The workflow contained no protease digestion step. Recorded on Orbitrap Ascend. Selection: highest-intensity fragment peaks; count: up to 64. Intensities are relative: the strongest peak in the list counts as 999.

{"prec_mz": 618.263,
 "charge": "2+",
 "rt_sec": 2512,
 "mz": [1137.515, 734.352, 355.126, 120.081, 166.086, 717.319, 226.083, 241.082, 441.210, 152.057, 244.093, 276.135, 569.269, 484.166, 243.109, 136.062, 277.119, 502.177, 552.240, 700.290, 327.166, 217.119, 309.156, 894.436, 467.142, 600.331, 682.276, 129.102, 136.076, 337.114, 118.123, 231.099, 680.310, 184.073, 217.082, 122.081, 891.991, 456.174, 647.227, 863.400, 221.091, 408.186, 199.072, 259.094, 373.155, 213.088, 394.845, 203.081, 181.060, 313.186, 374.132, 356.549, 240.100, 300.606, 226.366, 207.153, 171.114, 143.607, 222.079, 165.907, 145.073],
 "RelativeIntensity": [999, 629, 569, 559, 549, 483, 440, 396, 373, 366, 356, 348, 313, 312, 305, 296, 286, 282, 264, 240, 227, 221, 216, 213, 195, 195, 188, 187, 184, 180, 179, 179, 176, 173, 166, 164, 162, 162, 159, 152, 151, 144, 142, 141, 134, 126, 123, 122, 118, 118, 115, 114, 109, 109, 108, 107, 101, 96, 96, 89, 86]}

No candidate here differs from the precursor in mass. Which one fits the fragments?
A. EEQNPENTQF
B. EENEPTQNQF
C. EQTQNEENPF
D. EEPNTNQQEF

B

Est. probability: 0.99
Peaks accounted for: 166.086 is y1, 408.186 is y3, 734.352 is y6, 863.400 is y7, 259.094 is b2, 502.177 is b4, 700.290 is b6, 276.135 is y2-H2O, 277.119 is y2-NH3, 717.319 is y6-NH3, 241.082 is b2-H2O, 355.126 is b3-H2O, 484.166 is b4-H2O, 682.276 is b6-H2O, 231.099 is a2, 309.156 is int. PTQ-H2O, 327.166 is int. PTQ, 441.210 is int. PTQN, 569.269 is int. PTQNQ, 120.081 is Imm-F